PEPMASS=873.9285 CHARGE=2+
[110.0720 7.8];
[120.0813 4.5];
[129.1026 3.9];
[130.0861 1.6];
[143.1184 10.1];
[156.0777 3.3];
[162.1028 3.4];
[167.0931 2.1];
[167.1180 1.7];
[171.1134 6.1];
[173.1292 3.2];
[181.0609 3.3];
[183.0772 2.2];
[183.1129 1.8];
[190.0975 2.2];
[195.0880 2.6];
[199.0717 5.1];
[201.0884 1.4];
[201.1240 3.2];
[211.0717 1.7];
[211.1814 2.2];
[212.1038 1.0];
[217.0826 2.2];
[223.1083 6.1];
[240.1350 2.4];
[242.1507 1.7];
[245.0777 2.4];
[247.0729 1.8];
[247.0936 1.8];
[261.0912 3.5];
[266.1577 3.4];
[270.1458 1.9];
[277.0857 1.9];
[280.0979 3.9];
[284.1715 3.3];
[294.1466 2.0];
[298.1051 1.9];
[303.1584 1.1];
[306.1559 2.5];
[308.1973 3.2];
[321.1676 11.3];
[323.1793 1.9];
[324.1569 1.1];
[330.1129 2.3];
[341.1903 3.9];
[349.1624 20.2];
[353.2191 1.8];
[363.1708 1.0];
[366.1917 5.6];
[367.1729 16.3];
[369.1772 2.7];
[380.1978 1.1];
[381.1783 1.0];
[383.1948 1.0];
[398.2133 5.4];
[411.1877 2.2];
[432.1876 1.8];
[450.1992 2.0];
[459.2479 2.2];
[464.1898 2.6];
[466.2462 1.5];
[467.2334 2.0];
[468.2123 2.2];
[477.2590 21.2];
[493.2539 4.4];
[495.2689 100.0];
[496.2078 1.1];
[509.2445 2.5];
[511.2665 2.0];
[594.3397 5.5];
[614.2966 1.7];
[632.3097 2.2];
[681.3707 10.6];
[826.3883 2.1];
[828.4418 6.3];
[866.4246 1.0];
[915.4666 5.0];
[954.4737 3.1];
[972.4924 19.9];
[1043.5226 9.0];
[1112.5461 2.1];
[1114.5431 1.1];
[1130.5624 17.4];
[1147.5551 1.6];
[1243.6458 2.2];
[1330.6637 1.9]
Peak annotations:
110.0720  imm(H)
120.0813  imm(F)
129.1026  a1
130.0861  y1-NH3
167.0931  GH-CO internal
173.1292  SI-CO internal
183.1129  SI-H2O internal
195.0880  GH internal
199.0717  ES-H2O internal
201.1240  SI internal
212.1038  PGG internal
217.0826  ES internal
261.0912  ME internal
284.1715  y2
341.1903  y3
349.1624  PGGH internal
398.2133  y4
495.2689  y5
594.3397  y6
681.3707  y7
828.4418  y8
915.4666  y9
954.4737  y10-H2O
972.4924  y10
1043.5226  y11
1112.5461  y12-H2O
1130.5624  y12
1243.6458  y13
1330.6637  y14
Assignment: (+43.01)-LMESISAGSFSVPGGHK
Reliability: 0.99
Formula: C75H119N21O25S
Theoretical neutral mass: 1745.8407 Da
Explained intensity: 59%
Cleavages seen: 13 of 16
Taxon: Homo sapiens
Observed mass: 1745.842 Da
Order not shown by the fragments: L1-E3, H16-K17

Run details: Species: Homo sapiens. Fragmentation used: HCD.